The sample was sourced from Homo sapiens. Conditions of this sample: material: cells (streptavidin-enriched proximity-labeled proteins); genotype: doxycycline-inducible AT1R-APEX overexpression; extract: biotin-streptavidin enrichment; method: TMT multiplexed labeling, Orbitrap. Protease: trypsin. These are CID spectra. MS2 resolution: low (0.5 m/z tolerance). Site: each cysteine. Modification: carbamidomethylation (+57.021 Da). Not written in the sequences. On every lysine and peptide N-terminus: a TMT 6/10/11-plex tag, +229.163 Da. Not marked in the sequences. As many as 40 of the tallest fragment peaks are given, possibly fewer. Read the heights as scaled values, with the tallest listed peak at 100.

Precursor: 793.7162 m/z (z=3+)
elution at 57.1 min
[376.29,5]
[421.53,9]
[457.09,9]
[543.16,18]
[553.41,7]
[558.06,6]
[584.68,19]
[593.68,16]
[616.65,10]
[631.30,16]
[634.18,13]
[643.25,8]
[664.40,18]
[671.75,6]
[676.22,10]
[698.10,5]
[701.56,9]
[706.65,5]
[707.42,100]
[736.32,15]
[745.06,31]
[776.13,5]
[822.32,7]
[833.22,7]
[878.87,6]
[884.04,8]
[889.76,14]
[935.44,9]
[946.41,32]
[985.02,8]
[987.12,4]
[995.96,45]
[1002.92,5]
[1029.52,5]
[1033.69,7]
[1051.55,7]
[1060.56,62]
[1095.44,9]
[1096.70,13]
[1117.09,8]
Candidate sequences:
1) SVHCQAGDTVGEGDLLVELE plus a sodium ion in place of a proton (+21.982 Da), site not determined	90%
Protein match: Propionyl-CoA carboxylase alpha chain, mitochondrial (PCCA, P05165); Species: Homo sapiens
Fragment ions: b5 2+ at 421.53 | b6 2+ at 457.09 | b8 2+ at 543.16 | b3 at 553.41 | b9 2+ at 593.68 | b10-H2O 2+ or b10-NH3 2+ at 634.18 | b10 2+ at 643.25 | b12 2+ at 736.32 | b15 2+ at 889.76 | b16 2+ at 946.41 | b17 2+ at 995.96 | y10 at 1095.44